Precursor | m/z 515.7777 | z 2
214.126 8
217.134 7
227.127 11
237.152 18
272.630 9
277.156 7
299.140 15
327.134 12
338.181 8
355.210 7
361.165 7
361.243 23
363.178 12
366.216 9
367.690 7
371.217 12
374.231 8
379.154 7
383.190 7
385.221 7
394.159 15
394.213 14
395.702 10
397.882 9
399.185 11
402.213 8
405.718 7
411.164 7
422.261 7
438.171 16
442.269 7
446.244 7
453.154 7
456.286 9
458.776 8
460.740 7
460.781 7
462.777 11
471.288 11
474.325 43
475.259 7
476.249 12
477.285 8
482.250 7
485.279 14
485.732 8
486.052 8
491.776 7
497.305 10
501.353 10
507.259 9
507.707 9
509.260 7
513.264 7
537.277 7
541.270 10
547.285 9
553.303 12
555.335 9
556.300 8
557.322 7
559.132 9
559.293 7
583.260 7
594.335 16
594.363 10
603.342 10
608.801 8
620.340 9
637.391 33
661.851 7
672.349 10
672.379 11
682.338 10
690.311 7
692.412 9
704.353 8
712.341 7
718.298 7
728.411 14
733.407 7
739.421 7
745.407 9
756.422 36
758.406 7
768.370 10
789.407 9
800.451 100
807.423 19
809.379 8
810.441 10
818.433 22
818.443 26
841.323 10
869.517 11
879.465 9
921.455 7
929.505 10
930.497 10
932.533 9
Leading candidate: TEYYLLTK (confidence 99%)
Calculated mass: 1029.5383 Da
Bond coverage: 5 of 7
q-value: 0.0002
Order not fixed by the main ion series: L6-K8
Peaks accounted for:
y(6)	800.45
y(4)	474.33
y(5)	637.39
y(3)	361.24
b(3)	394.16
YYLL internal	553.30
y(7)	929.51
parent-17^2+	507.26

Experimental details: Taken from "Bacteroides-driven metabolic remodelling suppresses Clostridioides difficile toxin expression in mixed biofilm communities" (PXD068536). The sample is from Phocaeicola dorei CL02T00C15. Proteins were subjected to digestion with trypsin. For these measurements the instrument was timsTOF Pro.